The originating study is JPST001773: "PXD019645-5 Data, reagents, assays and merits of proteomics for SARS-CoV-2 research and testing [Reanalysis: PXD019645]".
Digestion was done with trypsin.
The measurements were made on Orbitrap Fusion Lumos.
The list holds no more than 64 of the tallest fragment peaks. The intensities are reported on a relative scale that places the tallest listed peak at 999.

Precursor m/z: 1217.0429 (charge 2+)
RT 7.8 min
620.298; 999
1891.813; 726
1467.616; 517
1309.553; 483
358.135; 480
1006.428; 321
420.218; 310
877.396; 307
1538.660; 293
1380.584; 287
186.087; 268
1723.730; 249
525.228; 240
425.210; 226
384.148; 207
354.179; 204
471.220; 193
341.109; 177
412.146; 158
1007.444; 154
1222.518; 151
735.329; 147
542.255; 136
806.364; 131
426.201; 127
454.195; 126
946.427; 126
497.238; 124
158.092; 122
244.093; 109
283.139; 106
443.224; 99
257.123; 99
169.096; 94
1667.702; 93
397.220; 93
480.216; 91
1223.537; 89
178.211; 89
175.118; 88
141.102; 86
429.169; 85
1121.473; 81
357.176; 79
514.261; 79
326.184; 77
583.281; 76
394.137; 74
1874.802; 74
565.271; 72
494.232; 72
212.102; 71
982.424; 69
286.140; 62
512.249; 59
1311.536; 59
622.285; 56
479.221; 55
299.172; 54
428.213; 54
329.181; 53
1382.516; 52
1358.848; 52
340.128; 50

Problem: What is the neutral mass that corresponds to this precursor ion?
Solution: Computed: 2432.071 Da. Method: (m/z − 1.00728) × 2.

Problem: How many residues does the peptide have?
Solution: Residue count: 27.

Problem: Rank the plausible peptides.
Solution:
1. NAGDLAPAGGAASASTDEAADAESGTR 0.99

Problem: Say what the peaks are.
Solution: 141.102 int(AP-CO), 158.092 a2, 169.096 int(AP), 175.118 y1, 186.087 b2, 244.093 int(AGD), 257.123 int(AGGA), 283.139 int(PAGG), 286.140 int(GDL), 340.128 b4-H2O, 341.109 b4-NH3, 354.179 int(PAGGA), 357.176 int(AGDL), 358.135 b4, 420.218 y4, 425.210 int(PAGGAA), 443.224 a5, 454.195 b5-NH3, 471.220 b5, 514.261 a6, 525.228 b6-NH3, 542.255 b6, 620.298 y6, 622.285 b7-NH3, 735.329 y7, 806.364 y8, 877.396 y9, 946.427 y21 2+, 1006.428 y10, 1121.473 y11, 1222.518 y12, 1309.553 y13, 1380.584 y14, 1467.616 y15, 1538.660 y16, 1723.730 y19, 1874.802 y21-NH3, 1891.813 y21

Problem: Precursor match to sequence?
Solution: That is an error of +1.0 ppm, since the calculated m/z is 1217.0417.

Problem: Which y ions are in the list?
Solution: y1, y4, y6, y7, y8, y9, y10, y11, y12, y13, y14, y15, y16, y19 and y21.